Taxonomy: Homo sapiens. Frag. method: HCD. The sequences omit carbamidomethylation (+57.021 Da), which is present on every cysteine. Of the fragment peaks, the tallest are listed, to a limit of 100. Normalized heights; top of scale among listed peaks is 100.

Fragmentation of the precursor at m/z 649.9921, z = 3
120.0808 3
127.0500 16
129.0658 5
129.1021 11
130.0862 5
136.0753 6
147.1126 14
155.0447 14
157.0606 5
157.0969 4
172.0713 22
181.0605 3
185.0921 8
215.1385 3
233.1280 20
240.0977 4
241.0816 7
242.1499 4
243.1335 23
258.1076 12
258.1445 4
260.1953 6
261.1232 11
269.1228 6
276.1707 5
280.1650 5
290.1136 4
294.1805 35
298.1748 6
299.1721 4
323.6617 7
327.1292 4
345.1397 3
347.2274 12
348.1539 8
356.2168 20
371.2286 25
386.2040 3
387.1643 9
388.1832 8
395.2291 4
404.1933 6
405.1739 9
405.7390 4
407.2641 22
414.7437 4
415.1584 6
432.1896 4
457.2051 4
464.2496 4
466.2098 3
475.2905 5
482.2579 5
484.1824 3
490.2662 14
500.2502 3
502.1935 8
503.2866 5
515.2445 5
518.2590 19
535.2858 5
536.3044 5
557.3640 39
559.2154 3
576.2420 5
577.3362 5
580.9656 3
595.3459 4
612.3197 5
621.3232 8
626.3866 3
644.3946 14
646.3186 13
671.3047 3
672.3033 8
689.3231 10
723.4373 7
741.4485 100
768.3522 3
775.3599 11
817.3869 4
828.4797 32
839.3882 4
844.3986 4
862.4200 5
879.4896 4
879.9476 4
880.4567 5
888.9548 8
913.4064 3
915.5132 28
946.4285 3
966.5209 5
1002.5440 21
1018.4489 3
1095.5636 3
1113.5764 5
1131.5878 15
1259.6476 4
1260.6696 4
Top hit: GNPYSGIQESSSPSPLSIK
Confidence in the match: high, 99%
Modified residues: none | Monoisotopic mass: 1946.9585 Da | Precursor error: -2.1 ppm | Backbone bonds with an ion: 15 of 18 | Protein: Calcium-binding and coiled-coil domain-containing protein 2 (CALCOCO2, Q13137) | Neutral mass: 1946.954 Da
Fragment ions: 129.1021 (y1-H2O) | 130.0862 (y1-NH3) | 136.0753 (immonium Y) | 147.1126 (y1) | 155.0447 (b2-NH3) | 157.0969 (SP-CO internal) | 172.0713 (b2) | 185.0921 (SP internal) | 233.1280 (PY-CO internal) | 240.0977 (QE-H2O internal) | 242.1499 (IQ internal) | 258.1076 (QE internal) | 258.1445 (SGI internal) | 260.1953 (y2) | 261.1232 (PY internal) | 269.1228 (b3) | 280.1650 (SPL-H2O internal) | 298.1748 (SPL internal) | 299.1721 (GIQ internal) | 327.1292 (QES-H2O internal) | 345.1397 (QES internal) | 347.2274 (y3) | 348.1539 (PYS internal) | 371.2286 (y7 2+) | 386.2040 (SGIQ internal) | 395.2291 (PSPL internal) | 404.1933 (a4) | 405.1739 (PYSG internal) | 405.7390 (y8-H2O 2+) | 414.7437 (y8 2+) | 415.1584 (b4-NH3) | 432.1896 (b4) | 482.2579 (PSPLS internal) | 502.1935 (b5-NH3) | 518.2590 (PYSGI internal) | 557.3640 (y5) | 559.2154 (b6-NH3) | 576.2420 (b6) | 595.3459 (PSPLSI internal) | 621.3232 (y12-H2O 2+) | 626.3866 (y6-H2O) | 644.3946 (y6) | 646.3186 (PYSGIQ internal) | 672.3033 (b7-NH3) | 689.3231 (b7) | 723.4373 (y7-H2O) | 741.4485 (y7) | 817.3869 (b8) | 828.4797 (y8) | 879.9476 (y17-H2O 2+) | 880.4567 (y17-H2O 2+ 13C) | 888.9548 (y17 2+) | 915.5132 (y9) | 946.4285 (b9) | 1002.5440 (y10) | 1113.5764 (y11-H2O) | 1131.5878 (y11) | 1259.6476 (y12)